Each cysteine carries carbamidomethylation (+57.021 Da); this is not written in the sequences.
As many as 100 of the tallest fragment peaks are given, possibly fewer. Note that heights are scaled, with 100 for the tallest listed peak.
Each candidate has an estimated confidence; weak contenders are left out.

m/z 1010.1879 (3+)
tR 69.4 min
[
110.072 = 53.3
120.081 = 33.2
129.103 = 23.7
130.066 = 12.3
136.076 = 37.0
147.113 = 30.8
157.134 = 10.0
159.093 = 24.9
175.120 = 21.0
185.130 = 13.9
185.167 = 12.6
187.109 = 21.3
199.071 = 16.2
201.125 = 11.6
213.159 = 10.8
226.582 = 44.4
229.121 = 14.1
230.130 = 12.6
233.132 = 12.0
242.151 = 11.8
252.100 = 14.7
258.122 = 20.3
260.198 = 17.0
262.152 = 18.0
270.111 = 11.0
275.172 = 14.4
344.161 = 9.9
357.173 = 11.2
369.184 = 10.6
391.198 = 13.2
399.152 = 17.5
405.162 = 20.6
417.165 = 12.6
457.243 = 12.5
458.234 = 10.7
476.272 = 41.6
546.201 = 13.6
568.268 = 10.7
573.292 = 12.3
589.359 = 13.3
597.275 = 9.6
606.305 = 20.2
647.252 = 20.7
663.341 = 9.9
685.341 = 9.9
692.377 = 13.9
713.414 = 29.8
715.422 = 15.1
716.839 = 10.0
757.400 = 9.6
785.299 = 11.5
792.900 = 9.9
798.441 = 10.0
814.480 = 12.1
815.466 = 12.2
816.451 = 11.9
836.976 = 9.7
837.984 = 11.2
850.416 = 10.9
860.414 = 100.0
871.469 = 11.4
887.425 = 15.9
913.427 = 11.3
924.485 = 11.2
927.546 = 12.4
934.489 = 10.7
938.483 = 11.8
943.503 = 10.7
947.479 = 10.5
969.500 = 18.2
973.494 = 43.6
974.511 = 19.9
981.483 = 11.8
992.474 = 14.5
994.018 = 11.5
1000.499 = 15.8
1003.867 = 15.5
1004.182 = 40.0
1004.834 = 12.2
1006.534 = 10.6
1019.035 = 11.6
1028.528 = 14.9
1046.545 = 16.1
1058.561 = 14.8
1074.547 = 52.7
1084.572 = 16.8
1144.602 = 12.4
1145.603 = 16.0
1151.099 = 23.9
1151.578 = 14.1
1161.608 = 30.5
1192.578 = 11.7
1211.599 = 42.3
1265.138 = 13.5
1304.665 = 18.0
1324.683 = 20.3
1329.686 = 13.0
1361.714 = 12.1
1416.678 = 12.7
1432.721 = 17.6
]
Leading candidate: WAIEN(deam)LADKGDTIYIIHTLPLSGDESR
Confidence in the match: 50%
Alternative assignments: WAIENLADKGDTIYIIHTLPLSGDESR picked at isotope +1 - 25%; something unlisted - 25%
Fragment annotation, taking the likeliest candidate:
860.414,y8
110.072,imm H
1074.547,y10
973.494,y9
1211.599,y11
1004.182,precursor-H2O^3
136.076,imm Y
159.093,imm W
1151.099,y21^2
175.120,y1
258.122,b2
1324.683,y12
606.305,y11^2
969.500,b17-NH3^2
262.152,y2
1028.528,b18^2
1265.138,y23^2
391.198,y3
1329.686,y24^2
230.130,a2
994.018,y18^2
597.275,b5-H2O

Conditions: The sample was obtained from Arabidopsis thaliana. Experimental condition: strain: Col-0; genotype: wild type; treatment: 15N metabolic labelling. Protease: trypsin. Tandem mass spectra were obtained on Orbitrap Exploris 240 by means of HCD fragmentation.